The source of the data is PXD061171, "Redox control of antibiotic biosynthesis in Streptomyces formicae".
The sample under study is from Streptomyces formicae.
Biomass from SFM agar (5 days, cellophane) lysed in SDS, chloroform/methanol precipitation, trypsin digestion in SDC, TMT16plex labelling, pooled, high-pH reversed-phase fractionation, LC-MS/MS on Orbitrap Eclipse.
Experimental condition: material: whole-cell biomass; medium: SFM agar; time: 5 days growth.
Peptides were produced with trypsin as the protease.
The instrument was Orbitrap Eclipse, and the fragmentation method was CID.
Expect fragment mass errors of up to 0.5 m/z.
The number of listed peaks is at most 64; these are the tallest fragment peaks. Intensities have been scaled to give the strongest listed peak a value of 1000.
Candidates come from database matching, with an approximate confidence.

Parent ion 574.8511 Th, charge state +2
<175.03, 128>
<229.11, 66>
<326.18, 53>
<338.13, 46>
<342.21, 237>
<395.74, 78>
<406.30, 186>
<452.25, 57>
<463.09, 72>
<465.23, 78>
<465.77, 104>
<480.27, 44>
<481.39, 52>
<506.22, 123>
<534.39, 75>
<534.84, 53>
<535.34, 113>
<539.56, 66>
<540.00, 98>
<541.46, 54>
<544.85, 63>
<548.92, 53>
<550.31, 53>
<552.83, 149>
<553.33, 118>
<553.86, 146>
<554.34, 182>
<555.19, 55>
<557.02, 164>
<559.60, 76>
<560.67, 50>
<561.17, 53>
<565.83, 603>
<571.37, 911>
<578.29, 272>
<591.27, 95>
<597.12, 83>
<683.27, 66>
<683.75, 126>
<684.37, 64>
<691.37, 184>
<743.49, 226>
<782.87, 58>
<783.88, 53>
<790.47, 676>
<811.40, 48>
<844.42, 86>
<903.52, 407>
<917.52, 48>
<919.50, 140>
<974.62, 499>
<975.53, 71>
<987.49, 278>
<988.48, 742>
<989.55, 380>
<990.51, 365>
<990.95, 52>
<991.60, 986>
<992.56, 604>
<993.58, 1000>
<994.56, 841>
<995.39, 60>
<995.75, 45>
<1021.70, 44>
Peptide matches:
* (+304.21)-TGDLVLAR | 99%
PTMs: a TMTpro tag on the N-terminus
Elemental formula: C44[13C]7H90N12[15N]2O15
Calculated monoisotopic mass: 1147.6886 Da
Precursor error: -0.8 ppm
Explained intensity: 37%
Bond coverage: 6 of 7
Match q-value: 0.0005
Taxon: Streptomyces formicae
Order taken from the database: G2-D3
Interpreted peaks:
175.03: y1
229.11: y2-NH3
342.21: y3-NH3
406.30: b1
550.31: a3
553.33: y5-H2O
554.34: y5-NH3
555.19: y5-NH3 isotope
565.83: precursor-H2O^2+
571.37: y5
578.29: b3
691.37: b4
743.49: y7
790.47: b5
903.52: b6
974.62: b7
975.53: b7 isotope